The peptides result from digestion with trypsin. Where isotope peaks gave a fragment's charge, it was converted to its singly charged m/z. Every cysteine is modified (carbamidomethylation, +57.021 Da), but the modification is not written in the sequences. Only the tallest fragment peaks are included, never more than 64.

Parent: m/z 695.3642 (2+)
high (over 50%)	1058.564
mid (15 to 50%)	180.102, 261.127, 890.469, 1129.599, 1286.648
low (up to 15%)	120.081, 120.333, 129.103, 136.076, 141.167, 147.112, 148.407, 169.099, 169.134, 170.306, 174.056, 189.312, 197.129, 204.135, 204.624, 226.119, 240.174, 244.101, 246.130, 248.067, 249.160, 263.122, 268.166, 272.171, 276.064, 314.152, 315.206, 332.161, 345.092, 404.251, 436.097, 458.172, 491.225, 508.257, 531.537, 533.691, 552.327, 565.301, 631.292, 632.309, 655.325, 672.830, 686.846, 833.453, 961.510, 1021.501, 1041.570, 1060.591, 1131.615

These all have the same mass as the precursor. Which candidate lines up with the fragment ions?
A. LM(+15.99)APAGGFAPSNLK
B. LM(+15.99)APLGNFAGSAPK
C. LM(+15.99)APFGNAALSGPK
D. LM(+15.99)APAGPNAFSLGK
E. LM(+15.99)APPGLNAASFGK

D fits best. Matching b and y ions: 9 for A, 8 for B, 7 for C, 11 for D and 8 for E.

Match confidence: 99%
Peak labels: imm F (120.081); y1-H2O+ (129.103); y1+ (147.112); int AP (169.099); b2-CH4SO+ (197.129); y2+ (204.135); int PAG (226.119); b2+ (261.127); b3-CH4SO+ (268.166); b3-H2O+ (314.152); b3+ (332.161); y4+ (404.251); y12++ (565.301); parent-NH3++ (686.846); y8+ (833.453); y9+ (890.469); y10+ (961.510); y11+ (1058.564); y12+ (1129.599)